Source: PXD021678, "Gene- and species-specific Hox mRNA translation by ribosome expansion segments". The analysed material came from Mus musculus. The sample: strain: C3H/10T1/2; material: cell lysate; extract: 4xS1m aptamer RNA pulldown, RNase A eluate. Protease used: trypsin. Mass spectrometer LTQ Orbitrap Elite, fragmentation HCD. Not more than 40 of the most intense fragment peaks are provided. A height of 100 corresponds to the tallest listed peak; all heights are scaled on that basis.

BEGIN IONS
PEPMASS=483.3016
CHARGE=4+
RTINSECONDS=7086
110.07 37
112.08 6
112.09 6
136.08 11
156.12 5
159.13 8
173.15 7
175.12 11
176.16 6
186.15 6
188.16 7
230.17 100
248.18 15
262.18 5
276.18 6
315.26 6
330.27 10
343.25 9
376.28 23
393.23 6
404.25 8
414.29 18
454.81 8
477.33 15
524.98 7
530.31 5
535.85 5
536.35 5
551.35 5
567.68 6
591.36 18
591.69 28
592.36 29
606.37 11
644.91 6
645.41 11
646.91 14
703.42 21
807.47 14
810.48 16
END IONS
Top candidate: [+229.1629]-LAHK[+229.1629]YRPETK[+229.1629] (confidence 0.99)
PTMs: a TMT 6/10/11-plex tag on the N-terminus, a TMT 6/10/11-plex tag on K4 and a TMT 6/10/11-plex tag on K10
Elemental formula: C80[13C]12H151N20[15N]3O21
Mass error: +0.2 ppm
Cleavages seen: 9 of 9
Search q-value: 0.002
From protein: Large ribosomal subunit protein eL8 (Rpl7a, P12970)
Residues: 98-107
Neutral mass: 1929.177 Da
Stretches of unproven order: none
Annotated peaks:
- 110.07: immonium H
- 112.09: immonium R-NH3
- 136.08: immonium Y
- 230.17: intact tag
- 276.18: b3(2+)
- 315.26: a1
- 343.25: b1
- 376.28: y1
- 414.29: b2
- 454.81: b4(2+)
- 477.33: y2
- 536.35: b5(2+)
- 551.35: b3
- 606.37: y3
- 703.42: y4